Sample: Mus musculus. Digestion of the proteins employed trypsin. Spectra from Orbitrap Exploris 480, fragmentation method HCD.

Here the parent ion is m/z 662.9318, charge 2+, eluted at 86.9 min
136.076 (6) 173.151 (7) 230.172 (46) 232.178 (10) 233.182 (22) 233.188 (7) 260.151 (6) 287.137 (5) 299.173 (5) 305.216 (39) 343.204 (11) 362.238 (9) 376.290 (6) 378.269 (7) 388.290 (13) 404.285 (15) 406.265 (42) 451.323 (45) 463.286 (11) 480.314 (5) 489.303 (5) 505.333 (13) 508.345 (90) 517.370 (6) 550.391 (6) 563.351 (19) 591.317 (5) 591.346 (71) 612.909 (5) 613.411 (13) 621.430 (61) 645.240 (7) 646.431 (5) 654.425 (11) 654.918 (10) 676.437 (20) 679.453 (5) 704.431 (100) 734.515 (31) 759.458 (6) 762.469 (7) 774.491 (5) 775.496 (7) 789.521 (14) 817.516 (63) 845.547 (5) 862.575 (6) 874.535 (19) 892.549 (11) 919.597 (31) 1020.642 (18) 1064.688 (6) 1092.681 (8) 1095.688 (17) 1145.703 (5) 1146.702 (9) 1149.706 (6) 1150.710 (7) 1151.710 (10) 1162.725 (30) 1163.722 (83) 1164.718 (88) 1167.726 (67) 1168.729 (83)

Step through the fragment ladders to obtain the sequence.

Precursor m/z = 662.9318, charge = 2+, neutral mass = 1323.849 Da.

y ions read from the C-terminal end; the starting point is water plus a proton (19.018):
y1 451.323: +432.305 = K(+304.21)
y2 508.345: +57.022 = G
y3 621.430: +113.085 = L/I
y4 734.515: +113.085 = L/I
y5 862.575: +128.060 = Q
y6 919.597: +57.022 = G
What is left from the last y ion to MH+: 405.26 = T with the terminal +304.21

In the b series, reading runs from the N-terminus and begins at a proton (1.007):
b1 406.265: +405.258 = T with the terminal +304.21
b2 463.286: +57.021 = G
b3 591.346: +128.060 = Q
b4 704.431: +113.085 = L/I
b5 817.516: +113.085 = L/I
b6 874.535: +57.019 = G
Beyond the last b ion, up to the whole peptide (MH+, less water): 432.31 = K(+304.21)

The matching peptide is [TMTpro]-TGQLLGK[TMTpro]; 1323.837 Da is its calculated mass. Caveat: nothing in these steps tells L from I.

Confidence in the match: 0.99
Peak labels:
internal GQL	299.17
whole tag	305.22
a1	378.27
b1	406.27
y1	451.32
b2	463.29
y2	508.35
a3	563.35
b3	591.35
y3	621.43
a4	676.44
b4	704.43
y4	734.52
a5	789.52
b5	817.52
y5-NH3	845.55
y5	862.58
b6	874.54
y6	919.60